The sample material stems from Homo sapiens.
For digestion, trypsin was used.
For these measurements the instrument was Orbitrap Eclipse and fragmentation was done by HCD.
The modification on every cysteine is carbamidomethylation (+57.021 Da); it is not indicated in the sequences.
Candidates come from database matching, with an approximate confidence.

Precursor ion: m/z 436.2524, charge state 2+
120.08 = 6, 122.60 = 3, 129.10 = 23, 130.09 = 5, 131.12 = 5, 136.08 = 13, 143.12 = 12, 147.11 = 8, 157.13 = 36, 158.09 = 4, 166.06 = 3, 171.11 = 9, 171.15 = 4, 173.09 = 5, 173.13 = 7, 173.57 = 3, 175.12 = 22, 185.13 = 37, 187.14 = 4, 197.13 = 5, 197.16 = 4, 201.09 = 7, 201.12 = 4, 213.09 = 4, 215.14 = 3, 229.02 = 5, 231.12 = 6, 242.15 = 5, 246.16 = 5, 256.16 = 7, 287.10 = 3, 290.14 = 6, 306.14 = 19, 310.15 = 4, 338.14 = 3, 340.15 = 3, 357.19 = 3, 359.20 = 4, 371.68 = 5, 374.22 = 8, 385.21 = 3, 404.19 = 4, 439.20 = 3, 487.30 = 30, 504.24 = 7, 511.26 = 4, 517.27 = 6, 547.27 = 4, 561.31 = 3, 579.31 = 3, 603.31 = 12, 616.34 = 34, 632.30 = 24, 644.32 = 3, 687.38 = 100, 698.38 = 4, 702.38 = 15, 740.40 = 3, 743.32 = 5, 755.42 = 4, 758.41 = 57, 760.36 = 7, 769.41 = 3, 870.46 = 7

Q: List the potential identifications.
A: LAAELQAR [99%]

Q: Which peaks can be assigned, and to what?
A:
157.13  a2+
158.09  y1-NH3+
173.09  AE-CO internal
175.12  y1+
185.13  b2+
201.09  AE internal
242.15  LQ internal
246.16  y2+
256.16  b3+
357.19  y3-NH3+
374.22  y3+
385.21  b4+
487.30  y4+
616.34  y5+
687.38  y6+
740.40  y7-H2O+
758.41  y7+